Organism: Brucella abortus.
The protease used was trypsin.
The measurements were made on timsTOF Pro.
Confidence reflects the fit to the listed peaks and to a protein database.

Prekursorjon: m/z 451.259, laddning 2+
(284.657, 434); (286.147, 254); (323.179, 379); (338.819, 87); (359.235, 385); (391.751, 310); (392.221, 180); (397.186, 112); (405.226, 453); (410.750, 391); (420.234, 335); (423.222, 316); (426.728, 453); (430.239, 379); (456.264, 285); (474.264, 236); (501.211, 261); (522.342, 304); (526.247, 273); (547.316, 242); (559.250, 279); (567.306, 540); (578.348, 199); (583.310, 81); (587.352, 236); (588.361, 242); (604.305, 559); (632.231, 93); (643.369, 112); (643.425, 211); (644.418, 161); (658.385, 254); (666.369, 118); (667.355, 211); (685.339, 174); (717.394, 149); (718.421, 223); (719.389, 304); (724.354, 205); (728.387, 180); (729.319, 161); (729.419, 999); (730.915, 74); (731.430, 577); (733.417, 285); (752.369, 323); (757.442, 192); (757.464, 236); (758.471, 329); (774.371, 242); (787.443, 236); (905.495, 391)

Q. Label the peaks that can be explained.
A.
  359.235 y3
  392.221 y8-NH3++
  474.264 y4
  587.352 y5
  658.385 y6
  729.419 y7

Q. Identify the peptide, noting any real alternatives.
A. TAAALDAIR 99%

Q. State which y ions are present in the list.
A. y3, y4, y5, y6 and y7.

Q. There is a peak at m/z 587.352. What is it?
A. The identity of the m/z 587.352 peak is y5: the last 5 residues (LDAIR), charge 1+.